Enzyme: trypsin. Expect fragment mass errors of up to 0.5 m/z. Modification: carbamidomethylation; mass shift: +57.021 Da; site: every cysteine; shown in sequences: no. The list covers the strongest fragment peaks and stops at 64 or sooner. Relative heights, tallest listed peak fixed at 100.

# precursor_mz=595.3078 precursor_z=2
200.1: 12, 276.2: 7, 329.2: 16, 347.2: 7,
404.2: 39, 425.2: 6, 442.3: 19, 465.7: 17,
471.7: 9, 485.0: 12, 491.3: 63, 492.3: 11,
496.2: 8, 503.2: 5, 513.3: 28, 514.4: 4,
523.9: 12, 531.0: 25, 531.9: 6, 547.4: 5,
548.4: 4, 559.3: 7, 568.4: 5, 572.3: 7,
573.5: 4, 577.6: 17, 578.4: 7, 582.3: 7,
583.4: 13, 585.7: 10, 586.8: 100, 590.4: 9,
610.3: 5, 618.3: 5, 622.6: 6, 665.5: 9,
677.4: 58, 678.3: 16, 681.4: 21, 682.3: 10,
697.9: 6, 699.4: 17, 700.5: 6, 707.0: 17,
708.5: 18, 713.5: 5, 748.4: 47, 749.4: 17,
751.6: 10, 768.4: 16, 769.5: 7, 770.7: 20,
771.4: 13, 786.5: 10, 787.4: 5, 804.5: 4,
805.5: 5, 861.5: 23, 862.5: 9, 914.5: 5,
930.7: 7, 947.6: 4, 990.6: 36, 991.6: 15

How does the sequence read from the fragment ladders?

The neutral mass of the precursor (m/z 595.3078, 2+) is 1188.601 Da.

y ladder (C-terminus first), start = water + proton (19.018):
y2 276.2: +257.2 = a gap, perhaps A + W, or C(+57.02) + P, or E + K/Q, or R + T
y3 347.2: +71.0 = A
y4 404.2: +57.0 = G
y5 491.3: +87.1 = S
y6 590.4: +99.1 = V
y7 677.4: +87.0 = S
y8 748.4: +71.0 = A
y9 861.5: +113.1 = L/I
y10 990.6: +129.1 = E
Taking the last y ion from MH+ leaves 199.0 = a gap, perhaps A + K/Q

Start at 1.007 (a proton) and follow the b series from the N-terminus:
b2 200.1: +199.1 = a gap, perhaps A + K/Q
b3 329.2: +129.1 = E
b4 442.3: +113.1 = L/I
b5 513.3: +71.0 = A
b(n) 699.4: +186.1 = a gap, perhaps W, or A + D, or E + G, or S + V
b(n) 786.5: +87.1 = S
b(n) 914.5: +128.0 = a gap, perhaps K/Q, or A + G
Beyond the last b ion, up to the whole peptide (MH+, less water): 257.1 = a gap, perhaps A + W, or C(+57.02) + P, or E + K/Q, or R + T

So far the sequence reads {199.1}ELASVSGA{257.2}, with masses in place of the unread parts. Leu and Ile weigh the same, so both are written L.

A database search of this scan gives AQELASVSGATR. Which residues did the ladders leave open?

The gap of 199.1 is AQ, calculated 199.096.
The gap of 257.2 is TR, calculated 257.149.
Its calculated mass is 1188.610 Da, and the precursor gives 1188.601.

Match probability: 99%
Ions assigned: {"276.2": "y2", "347.2": "y3", "404.2": "y4", "491.3": "y5", "590.4": "y6", "677.4": "y7", "748.4": "y8", "861.5": "y9", "990.6": "y10", "200.1": "b2", "329.2": "b3", "442.3": "b4", "513.3": "b5", "699.4": "b7", "786.5": "b8", "914.5": "b10", "425.2": "b4-NH3", "582.3": "b6-H2O", "681.4": "b7-H2O", "768.4": "b8-H2O", "586.8": "precursor-H2O++", "492.3": "y5 M+1", "514.4": "b5 M+1", "678.3": "y7 M+1", "700.5": "b7 M+1", "749.4": "y8 M+1", "787.4": "b8 M+1", "862.5": "y9 M+1", "991.6": "y10 M+1"}